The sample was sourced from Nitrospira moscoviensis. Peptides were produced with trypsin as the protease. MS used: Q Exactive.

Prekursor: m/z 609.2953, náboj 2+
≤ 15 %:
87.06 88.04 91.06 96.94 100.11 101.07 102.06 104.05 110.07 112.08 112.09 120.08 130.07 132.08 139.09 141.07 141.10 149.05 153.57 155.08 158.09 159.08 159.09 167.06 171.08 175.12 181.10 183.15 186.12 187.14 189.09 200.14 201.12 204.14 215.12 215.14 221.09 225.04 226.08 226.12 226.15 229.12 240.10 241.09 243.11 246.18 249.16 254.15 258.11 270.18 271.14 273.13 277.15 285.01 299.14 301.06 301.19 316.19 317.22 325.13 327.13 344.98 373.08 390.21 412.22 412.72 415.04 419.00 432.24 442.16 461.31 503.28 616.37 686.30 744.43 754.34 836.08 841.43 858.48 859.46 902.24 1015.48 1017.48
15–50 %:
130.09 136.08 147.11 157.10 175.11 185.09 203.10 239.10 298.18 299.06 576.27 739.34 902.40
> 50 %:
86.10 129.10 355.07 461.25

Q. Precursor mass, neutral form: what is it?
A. 1216.576 Da; that is (m/z − 1.00728) times 2.

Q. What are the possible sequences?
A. TTIYYDAGTGR
Confidence in the match: 99%

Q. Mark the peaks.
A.
immonium L/I: 86.10
immonium D: 88.04
immonium R-NH3: 112.09
immonium Y: 136.08
int GT-H2O: 141.07
y1-NH3: 158.09
int GT: 159.08
a2: 175.11
y1: 175.12
b2-H2O: 185.09
int TI-CO: 187.14
b2: 203.10
y2-NH3: 215.12
int TI: 215.14
int IY-CO: 249.16
int IY: 277.15
b3-H2O: 298.18
int YY-CO: 299.14
b3: 316.19
int YY: 327.13
y4: 390.21
int YYD: 442.16
y5: 461.25
y6: 576.27
y7: 739.34
y8: 902.40
y9: 1015.48

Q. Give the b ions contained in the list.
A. b2 and b3.